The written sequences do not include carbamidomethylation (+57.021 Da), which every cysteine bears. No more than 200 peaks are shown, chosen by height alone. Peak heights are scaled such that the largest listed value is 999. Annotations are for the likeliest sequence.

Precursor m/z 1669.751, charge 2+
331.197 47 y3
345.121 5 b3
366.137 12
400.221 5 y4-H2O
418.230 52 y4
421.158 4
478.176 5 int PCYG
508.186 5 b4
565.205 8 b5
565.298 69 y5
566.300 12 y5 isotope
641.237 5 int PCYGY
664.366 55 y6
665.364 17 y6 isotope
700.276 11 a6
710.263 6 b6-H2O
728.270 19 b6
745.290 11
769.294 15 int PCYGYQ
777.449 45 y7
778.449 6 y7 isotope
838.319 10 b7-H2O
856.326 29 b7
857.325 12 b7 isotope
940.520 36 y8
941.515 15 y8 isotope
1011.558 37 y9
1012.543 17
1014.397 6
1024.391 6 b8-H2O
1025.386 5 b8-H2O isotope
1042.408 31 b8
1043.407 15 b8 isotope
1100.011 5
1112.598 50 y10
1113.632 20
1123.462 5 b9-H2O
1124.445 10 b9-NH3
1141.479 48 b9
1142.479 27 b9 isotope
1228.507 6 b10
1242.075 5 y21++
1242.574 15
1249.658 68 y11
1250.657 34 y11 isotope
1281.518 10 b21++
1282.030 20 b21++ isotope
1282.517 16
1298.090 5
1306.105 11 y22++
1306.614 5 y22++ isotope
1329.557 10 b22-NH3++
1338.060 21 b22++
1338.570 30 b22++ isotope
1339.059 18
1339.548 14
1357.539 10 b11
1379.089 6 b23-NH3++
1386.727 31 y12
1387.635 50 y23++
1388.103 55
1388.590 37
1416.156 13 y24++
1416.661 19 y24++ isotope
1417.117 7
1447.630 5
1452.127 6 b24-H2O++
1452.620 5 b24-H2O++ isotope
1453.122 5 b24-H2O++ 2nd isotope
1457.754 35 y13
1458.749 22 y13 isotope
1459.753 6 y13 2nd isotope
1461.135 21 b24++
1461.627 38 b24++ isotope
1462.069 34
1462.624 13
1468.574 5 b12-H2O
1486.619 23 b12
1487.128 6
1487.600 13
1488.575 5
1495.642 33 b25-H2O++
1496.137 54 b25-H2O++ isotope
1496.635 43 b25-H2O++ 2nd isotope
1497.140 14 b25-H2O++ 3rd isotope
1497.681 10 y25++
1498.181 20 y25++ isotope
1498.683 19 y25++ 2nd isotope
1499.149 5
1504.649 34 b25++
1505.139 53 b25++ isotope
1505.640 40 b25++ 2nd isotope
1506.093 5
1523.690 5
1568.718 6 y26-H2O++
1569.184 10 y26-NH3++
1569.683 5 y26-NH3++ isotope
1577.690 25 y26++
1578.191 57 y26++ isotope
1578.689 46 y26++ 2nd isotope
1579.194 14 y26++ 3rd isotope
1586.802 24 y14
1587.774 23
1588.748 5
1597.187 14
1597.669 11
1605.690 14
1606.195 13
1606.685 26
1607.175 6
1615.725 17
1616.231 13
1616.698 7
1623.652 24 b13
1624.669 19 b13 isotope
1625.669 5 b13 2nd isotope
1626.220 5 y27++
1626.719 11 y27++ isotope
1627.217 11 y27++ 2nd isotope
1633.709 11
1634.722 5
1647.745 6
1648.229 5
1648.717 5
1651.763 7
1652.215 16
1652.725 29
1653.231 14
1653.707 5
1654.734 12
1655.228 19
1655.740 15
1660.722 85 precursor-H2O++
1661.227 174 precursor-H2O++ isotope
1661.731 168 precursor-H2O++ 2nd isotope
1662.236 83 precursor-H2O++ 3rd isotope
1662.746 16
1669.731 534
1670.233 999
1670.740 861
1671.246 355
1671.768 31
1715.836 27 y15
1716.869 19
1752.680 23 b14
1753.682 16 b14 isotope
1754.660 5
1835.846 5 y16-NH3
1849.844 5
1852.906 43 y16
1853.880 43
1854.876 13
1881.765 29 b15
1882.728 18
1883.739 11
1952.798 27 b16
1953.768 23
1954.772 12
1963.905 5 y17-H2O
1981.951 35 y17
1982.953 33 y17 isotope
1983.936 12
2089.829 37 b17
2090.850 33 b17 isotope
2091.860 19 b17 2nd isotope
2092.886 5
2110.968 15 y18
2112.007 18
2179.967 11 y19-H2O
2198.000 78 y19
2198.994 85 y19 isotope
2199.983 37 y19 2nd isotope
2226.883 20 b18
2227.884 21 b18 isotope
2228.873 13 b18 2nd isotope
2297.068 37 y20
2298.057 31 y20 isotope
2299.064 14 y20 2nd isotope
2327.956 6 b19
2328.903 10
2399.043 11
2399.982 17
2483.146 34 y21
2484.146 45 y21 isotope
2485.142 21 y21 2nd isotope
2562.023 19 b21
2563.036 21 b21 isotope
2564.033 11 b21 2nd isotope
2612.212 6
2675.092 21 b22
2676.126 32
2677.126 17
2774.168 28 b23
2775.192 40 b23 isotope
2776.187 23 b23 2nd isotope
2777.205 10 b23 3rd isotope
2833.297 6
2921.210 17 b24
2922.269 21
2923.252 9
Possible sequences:
- SPCYGYQWVSEEHEEAHHTAYLVFSPSK (99%)
Formula: C151H208N38O47S
Explained intensity: 47%
Bond coverage: 25 of 27
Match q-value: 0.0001
Observed mass: 3337.487 Da
Order taken from the database: P26-K28

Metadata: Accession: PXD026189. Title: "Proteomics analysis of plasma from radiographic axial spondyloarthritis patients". Organism(s): Homo sapiens. Recorded for this sample: material: depleted plasma; treatment: adalimumab; clinical group: axial spondyloarthritis, non-responder. Peptides were produced with trypsin as the protease. These spectra were measured on Q Exactive HF.